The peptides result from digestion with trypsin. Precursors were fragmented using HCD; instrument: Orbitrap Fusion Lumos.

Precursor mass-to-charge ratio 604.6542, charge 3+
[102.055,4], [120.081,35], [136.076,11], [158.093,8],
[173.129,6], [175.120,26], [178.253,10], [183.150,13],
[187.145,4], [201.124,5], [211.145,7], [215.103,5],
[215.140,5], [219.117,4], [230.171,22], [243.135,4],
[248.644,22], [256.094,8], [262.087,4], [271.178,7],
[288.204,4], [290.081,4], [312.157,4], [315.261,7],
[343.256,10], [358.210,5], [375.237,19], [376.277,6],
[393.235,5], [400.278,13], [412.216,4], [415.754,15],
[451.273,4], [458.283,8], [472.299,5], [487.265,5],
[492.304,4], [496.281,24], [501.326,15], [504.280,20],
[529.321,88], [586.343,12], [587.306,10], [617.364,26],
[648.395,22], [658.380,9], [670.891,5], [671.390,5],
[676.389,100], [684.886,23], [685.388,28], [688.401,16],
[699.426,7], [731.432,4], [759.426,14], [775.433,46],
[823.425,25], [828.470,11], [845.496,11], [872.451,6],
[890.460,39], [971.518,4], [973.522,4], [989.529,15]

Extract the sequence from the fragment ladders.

Given a precursor m/z of 604.6542 and a charge of 3+, the neutral mass equals 1810.941 Da.

y ladder, read from the C-terminal end, beginning with water plus a proton (19.018):
y1 175.120: +156.102 = R
y2 288.204: +113.084 = L/I
y3 375.237: +87.033 = S
y4 504.280: +129.043 = E
y5 617.364: +113.084 = L/I
y6 688.401: +71.037 = A
y7 775.433: +87.032 = S
y8 890.460: +115.027 = D
y9 989.529: +99.069 = V
Spacing between the final y ion and MH+: 822.42 = a gap (residues unknown)

Here is the b series, read from the N-terminus and starting from a proton (1.007):
b1 343.256: +342.249 = L/I with the terminal +229.16
b2 400.278: +57.022 = G
b3 529.321: +129.043 = E
b4 676.389: +147.068 = F
b5 823.425: +147.036 = M(+15.99)

Answer: the peptide is [TMT6plex]-LGEFM[Oxidation]VDSALESLR, with calculated mass 1810.934 Da. The steps do not tell L from I, so the letters chosen there are not shown by the ladders.

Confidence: high
Fragment ions:
* 175.120 = y1
* 288.204 = y2
* 375.237 = y3
* 504.280 = y4
* 617.364 = y5
* 688.401 = y6
* 775.433 = y7
* 890.460 = y8
* 989.529 = y9
* 343.256 = b1
* 400.278 = b2
* 529.321 = b3
* 676.389 = b4
* 823.425 = b5
* 158.093 = y1-NH3
* 271.178 = y2-NH3
* 358.210 = y3-NH3
* 872.451 = y8-H2O
* 971.518 = y9-H2O
* 658.380 = b4-H2O
* 759.426 = b5-CH4SO
* 973.522 = b7-CH4SO
* 315.261 = a1
* 501.326 = a3
* 648.395 = a4
* 173.129 = SL-CO internal
* 201.124 = SL internal
* 215.103 = VD internal
* 215.140 = LE-CO internal
* 243.135 = LE internal
* 102.055 = imm E
* 120.081 = imm F
* 230.171 = tag ion